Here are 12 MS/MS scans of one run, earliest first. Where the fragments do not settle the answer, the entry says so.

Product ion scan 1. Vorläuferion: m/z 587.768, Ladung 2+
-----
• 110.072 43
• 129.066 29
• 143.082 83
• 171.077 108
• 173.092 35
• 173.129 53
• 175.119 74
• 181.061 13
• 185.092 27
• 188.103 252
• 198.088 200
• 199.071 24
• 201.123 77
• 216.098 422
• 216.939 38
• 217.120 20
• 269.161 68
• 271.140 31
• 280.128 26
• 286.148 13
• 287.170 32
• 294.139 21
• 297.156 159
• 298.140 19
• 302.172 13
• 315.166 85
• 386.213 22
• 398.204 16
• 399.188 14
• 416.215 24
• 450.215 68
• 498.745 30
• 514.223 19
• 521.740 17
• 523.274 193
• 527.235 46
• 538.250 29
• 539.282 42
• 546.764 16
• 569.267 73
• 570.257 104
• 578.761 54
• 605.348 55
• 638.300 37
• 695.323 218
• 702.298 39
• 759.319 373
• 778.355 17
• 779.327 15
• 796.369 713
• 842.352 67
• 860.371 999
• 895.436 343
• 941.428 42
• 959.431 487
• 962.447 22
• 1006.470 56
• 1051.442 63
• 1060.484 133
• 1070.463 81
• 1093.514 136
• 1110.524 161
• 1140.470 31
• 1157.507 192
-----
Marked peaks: none made
Call: unidentified

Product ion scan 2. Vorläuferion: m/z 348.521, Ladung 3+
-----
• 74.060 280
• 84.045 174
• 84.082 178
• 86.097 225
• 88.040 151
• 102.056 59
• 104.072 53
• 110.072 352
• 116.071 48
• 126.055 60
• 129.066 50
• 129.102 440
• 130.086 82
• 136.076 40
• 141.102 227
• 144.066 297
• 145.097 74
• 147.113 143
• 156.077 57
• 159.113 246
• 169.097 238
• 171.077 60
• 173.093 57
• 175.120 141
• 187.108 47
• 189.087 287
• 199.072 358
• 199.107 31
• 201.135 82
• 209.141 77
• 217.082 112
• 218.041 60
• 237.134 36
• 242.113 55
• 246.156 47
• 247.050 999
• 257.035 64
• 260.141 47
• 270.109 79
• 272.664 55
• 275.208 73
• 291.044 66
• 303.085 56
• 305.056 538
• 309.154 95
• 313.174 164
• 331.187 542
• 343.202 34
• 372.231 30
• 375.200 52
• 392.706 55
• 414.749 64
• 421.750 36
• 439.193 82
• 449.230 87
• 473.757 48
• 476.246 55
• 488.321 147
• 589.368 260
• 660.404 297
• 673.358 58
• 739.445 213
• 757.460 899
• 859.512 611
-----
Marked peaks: none made
Call: no reliable match

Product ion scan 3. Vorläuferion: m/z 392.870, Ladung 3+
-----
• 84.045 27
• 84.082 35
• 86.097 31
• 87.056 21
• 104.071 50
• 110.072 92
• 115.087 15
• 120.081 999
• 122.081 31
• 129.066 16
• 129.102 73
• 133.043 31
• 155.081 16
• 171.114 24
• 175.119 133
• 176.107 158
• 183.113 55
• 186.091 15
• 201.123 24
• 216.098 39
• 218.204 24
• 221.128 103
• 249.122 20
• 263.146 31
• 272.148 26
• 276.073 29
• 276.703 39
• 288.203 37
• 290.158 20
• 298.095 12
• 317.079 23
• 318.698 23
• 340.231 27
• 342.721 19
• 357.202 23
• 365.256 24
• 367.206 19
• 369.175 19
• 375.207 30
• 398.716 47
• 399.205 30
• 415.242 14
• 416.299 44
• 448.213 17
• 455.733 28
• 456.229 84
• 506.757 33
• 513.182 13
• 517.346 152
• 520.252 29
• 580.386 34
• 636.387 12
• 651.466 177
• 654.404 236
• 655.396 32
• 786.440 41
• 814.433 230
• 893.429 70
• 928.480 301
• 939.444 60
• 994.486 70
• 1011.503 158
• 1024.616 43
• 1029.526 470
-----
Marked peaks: none made
Call: no peptide assigned

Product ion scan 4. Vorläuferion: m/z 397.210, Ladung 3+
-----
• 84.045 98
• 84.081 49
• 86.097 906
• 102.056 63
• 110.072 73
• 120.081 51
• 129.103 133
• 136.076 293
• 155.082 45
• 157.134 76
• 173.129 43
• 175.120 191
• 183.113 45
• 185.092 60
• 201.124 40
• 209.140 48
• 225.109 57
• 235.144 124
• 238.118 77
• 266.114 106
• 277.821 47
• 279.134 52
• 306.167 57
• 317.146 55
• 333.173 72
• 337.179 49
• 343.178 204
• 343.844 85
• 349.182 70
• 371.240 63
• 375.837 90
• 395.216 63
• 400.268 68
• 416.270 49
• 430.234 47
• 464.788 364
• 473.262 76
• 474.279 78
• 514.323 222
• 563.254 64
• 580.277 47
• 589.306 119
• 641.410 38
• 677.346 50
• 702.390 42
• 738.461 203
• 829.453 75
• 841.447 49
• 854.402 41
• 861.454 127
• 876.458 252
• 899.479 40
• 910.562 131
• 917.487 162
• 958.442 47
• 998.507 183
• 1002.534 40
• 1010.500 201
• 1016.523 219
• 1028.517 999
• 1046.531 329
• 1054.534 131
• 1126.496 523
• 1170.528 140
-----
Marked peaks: none made
Call: no reliable match

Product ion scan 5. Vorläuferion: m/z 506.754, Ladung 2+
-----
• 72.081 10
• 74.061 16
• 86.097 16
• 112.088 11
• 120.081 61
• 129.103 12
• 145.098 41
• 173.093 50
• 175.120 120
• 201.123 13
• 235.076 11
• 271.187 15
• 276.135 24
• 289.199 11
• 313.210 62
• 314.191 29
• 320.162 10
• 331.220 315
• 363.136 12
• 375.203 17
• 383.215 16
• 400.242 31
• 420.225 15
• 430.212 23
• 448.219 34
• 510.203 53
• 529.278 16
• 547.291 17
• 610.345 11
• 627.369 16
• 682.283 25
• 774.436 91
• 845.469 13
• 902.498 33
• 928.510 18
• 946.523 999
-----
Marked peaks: none made
Call: no confident match

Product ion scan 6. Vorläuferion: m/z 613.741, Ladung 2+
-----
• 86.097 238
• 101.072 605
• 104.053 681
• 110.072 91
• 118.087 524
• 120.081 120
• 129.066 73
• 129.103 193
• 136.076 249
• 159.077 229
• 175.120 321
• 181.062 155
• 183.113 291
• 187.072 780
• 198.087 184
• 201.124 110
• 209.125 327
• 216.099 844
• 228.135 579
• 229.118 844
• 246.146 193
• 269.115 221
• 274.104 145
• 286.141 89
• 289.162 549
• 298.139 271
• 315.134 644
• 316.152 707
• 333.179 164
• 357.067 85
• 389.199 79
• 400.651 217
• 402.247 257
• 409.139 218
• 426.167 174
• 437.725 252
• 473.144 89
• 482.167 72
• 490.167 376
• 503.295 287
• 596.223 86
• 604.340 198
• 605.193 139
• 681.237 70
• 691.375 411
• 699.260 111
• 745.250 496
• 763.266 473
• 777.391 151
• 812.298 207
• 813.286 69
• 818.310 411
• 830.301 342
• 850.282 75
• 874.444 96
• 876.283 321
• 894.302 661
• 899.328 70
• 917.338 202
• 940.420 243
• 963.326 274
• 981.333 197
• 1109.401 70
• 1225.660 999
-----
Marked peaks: none made
Call: not identified

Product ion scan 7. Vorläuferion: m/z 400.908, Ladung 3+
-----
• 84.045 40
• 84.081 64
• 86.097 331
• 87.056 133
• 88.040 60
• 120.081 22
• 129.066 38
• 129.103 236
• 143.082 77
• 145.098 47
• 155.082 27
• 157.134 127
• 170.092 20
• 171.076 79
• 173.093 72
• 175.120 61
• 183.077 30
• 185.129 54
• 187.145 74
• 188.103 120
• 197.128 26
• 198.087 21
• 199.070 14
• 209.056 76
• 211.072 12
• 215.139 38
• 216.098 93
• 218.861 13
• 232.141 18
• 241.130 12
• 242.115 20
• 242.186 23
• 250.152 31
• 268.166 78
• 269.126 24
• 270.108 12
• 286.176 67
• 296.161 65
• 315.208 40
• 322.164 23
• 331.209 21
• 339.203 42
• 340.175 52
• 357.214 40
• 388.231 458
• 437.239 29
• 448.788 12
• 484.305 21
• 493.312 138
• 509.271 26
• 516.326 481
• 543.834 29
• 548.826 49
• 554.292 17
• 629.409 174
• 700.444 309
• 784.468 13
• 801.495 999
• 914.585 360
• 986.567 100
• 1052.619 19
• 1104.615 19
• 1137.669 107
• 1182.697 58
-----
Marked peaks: none made
Call: no confident match

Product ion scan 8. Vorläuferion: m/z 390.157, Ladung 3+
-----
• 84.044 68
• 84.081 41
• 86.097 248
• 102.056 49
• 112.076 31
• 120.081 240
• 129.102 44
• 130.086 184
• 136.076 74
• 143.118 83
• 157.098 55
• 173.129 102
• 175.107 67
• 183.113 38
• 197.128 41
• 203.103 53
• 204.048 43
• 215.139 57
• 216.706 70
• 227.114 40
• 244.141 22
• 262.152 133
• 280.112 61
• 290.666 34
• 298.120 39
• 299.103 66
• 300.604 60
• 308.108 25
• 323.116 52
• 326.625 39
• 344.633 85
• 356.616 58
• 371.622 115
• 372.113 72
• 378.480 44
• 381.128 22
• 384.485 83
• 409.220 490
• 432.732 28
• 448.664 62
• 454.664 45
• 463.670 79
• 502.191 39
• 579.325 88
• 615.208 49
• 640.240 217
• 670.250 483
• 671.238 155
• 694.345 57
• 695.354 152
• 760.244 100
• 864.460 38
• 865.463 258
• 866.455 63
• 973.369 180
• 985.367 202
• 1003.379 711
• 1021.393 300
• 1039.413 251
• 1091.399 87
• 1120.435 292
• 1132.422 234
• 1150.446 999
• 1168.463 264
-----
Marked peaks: none made
Call: no peptide assigned

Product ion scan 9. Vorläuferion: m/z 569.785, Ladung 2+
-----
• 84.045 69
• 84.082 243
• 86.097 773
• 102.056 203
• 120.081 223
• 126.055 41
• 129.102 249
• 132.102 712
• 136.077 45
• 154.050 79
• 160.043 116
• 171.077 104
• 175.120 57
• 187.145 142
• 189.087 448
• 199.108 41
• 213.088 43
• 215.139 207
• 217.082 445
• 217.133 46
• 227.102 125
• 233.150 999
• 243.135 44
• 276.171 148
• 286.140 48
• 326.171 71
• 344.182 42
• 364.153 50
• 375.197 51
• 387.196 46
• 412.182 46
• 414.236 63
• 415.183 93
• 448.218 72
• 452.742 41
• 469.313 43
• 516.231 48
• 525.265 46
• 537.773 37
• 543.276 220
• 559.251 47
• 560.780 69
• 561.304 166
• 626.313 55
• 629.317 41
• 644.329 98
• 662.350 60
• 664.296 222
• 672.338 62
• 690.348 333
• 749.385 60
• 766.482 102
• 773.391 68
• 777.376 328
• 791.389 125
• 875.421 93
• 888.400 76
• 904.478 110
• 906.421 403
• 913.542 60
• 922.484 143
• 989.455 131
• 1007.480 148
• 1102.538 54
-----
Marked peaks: 132.102 y1, 233.150 y2, 922.484 y8, 217.082 b2, 364.153 b3, 664.296 b6, 777.376 b7, 906.421 b8, 1007.480 b9, 215.139 y2-18, 344.182 y3-18, 629.317 y6-18, 904.478 y8-18, 452.742 y8-18(2+), 888.400 b8-18, 989.455 b9-18, 189.087 a2, 749.385 a7, 560.780 parent-18(2+), 243.135 int LE, 276.171 int FK, 286.140 int GDL, 414.236 int KGDL, 415.183 int GDLE, 448.218 int FKGD, 84.045 imm E-18, 84.082 imm K-17, 86.097 imm L/I, 102.056 imm E, 120.081 imm F
Call: SEFKGDLETL
Match probability: 85%
Mods: none | Explained intensity: 69% | Bonds covered: 6 of 9 | Protein's organism: Homo sapiens

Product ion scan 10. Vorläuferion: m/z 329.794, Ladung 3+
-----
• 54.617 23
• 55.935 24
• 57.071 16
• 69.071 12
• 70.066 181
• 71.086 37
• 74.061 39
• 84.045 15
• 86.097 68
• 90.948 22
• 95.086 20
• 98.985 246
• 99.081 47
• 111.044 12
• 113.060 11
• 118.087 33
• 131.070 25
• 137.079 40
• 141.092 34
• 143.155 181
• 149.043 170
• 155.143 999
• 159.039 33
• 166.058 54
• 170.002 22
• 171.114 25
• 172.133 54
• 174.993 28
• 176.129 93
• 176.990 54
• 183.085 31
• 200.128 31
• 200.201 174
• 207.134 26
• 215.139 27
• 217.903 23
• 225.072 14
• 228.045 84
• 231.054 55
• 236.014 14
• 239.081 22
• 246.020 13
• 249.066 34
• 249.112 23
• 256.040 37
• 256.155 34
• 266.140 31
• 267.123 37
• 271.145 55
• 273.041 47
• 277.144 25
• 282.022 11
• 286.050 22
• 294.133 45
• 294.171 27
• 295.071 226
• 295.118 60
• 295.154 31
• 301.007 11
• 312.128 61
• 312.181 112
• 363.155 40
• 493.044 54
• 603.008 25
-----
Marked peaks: none made
Call: unassigned

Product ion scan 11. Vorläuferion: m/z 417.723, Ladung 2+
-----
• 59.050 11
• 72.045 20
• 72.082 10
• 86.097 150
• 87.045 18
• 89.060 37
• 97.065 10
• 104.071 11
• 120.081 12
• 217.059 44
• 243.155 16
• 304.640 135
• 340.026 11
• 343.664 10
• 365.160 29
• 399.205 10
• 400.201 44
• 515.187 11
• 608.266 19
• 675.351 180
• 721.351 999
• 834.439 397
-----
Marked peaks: none made
Call: no confident match

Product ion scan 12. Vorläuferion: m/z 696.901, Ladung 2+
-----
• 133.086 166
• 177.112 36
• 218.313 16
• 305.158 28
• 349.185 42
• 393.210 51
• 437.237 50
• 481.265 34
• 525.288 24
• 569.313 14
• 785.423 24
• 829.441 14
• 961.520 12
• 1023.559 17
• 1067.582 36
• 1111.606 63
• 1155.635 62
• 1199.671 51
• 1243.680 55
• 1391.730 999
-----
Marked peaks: none made
Call: unknown

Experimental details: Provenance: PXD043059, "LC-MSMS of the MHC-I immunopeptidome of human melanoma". Material from Homo sapiens was analysed. Experimental condition: extract: MHC class I immunoprecipitated peptides. The peptides under study were measured in the absence of a protease digestion step. The mass spectrometer was orbitrap.